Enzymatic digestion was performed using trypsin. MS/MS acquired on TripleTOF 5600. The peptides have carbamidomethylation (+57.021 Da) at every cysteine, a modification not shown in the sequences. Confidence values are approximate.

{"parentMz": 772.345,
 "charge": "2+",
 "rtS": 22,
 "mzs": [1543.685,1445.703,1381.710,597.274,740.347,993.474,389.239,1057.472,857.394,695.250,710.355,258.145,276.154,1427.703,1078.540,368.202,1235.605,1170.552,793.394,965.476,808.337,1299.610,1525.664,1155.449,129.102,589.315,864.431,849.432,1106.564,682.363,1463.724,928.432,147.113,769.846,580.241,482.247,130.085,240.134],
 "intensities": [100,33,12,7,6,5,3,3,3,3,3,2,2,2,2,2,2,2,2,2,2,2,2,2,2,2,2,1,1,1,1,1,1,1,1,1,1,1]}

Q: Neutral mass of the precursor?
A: From (m/z − 1.00728) × 2 we get 1542.675 Da.

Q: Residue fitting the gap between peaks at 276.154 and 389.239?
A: The residue matching the gap of 113.085 is leucine or isoleucine (L/I), residue mass 113.084.

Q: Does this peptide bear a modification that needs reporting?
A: Yes. To be listed: phosphorylation on S4 and oxidation on M8.

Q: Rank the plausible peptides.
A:
* RAAS(ph)NDLM(ox)AELEK	0.99

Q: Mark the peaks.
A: 1543.685 [precursor], 597.274 [b6-H3PO4], 740.347 [precursor-CH4SO(2+)], 389.239 [y3], 1057.472 [b10-H3PO4], 857.394 [b8-H3PO4], 695.250 [b6], 710.355 [b7-H3PO4], 258.145 [y2-H2O], 276.154 [y2], 368.202 [b4-H3PO4], 1170.552 [b11-H3PO4], 808.337 [b7], 1299.610 [b12-H3PO4], 1155.449 [b10], 129.102 [y1-H2O], 589.315 [y5], 849.432 [y7], 928.432 [b9-H3PO4], 147.113 [y1], 482.247 [b5-H3PO4], 130.085 [y1-NH3]